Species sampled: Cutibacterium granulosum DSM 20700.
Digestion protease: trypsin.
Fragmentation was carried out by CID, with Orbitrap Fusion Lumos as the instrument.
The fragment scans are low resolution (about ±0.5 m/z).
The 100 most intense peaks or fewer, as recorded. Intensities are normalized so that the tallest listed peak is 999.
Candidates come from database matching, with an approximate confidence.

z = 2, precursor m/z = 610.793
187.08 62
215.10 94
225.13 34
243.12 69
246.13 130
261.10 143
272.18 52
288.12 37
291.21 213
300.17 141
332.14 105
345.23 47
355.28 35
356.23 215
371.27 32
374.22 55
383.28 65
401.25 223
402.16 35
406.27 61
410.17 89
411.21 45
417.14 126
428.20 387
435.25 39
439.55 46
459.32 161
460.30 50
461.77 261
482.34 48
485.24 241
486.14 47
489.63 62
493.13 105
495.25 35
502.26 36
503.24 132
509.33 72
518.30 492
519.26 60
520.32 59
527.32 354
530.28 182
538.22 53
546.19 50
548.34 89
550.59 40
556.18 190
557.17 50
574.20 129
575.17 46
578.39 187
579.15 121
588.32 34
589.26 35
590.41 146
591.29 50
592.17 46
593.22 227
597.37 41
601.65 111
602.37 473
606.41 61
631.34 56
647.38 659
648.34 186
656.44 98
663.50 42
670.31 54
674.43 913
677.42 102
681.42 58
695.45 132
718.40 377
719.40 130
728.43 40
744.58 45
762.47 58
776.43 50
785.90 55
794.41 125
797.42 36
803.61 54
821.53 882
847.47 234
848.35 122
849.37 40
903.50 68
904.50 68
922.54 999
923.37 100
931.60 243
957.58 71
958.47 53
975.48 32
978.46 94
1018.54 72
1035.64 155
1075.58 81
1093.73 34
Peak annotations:
mz,ion
246.13,y2 +AR
345.23,y3 +V
459.32,y4 +N
590.41,y5 +M
647.38,y6 +G
718.40,y7 +A
847.47,y8 +E
978.46,y9 +M
243.12,b2 +EL
374.22,b3 +M
503.24,b4 +E
574.20,b5 +A
631.34,b6 +G
762.47,b7 +M
975.48,b9 +NV
225.13,b2-H2O
356.23,b3-H2O
485.24,b4-H2O
215.10,a2
1018.54,a10
460.30,y4 iso1
486.14,b4-H2O iso1
575.17,b5 iso1
591.29,y5 iso1
648.34,y6 iso1
719.40,y7 iso1
848.35,y8 iso1
Candidate: ELMEAGMNVAR
Reliability: confident
Alternative assignments: -
Calculated monoisotopic mass: 1219.5689 Da
Backbone bonds with an ion: 8 of 10
Taxon: Cutibacterium granulosum